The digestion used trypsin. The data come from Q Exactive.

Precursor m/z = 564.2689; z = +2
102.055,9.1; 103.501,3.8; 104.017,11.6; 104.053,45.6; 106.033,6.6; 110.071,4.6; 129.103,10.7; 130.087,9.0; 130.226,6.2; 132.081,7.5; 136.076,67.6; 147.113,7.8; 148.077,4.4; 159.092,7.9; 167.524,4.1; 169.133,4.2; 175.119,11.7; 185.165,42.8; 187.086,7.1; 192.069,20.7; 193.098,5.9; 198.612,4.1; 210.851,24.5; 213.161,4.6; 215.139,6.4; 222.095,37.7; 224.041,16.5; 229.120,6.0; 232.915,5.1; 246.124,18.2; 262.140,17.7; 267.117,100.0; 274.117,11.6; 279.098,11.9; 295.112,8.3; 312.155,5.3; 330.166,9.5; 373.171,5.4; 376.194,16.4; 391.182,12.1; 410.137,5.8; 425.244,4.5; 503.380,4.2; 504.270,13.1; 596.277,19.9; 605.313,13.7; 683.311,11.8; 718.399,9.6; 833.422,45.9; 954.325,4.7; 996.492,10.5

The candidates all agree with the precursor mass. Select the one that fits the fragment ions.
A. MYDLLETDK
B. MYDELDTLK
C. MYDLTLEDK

C: MYDLTLEDK.

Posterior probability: 0.99
Interpreted peaks: 102.055 = imm E | 104.053 = imm M | 129.103 = y1-H2O | 130.087 = y1-NH3 | 136.076 = imm Y | 147.113 = y1 | 215.139 = LT internal | 229.120 = DL internal | 262.140 = y2 | 267.117 = a2 | 279.098 = YD internal | 295.112 = b2 | 312.155 = DLT-H2O internal | 330.166 = DLT internal | 373.171 = y3-H2O | 391.182 = y3 | 410.137 = b3 | 504.270 = y4 | 605.313 = y5 | 718.399 = y6 | 833.422 = y7 | 996.492 = y8